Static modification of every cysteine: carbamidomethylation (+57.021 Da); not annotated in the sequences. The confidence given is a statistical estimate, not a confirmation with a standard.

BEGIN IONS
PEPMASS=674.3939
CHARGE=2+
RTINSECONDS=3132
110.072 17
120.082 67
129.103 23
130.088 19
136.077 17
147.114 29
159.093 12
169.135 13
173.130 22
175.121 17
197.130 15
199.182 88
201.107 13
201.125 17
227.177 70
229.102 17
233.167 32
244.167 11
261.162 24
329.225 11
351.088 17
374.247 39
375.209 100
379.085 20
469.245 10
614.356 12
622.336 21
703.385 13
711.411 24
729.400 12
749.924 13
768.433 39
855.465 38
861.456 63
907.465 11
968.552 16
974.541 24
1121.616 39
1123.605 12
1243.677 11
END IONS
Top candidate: IIFLGTGSAIPMK
How sure: 99%
Modified residues: none
Formula: C63H106N14O16S
Precursor error: +7.5 ppm
Explained intensity: 62%
From protein: Zinc phosphodiesterase ELAC protein 2 (ELAC2, Q9BQ52)
Position in protein: 483-495
Identified fragments: Imm-F = 120.08, y1-H2O = 129.10, y1-NH3 = 130.09, y1 = 147.11, a2 = 199.18, int PM-CO = 201.11, b2 = 227.18, int PM = 229.10, int IF-CO = 233.17, int IF = 261.16, b3 = 374.25, y3 = 375.21, y7 = 703.39, y9 = 861.46, y10 = 974.54, y11 = 1121.62

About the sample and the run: Taxonomy: Homo sapiens. The fragments were produced by HCD.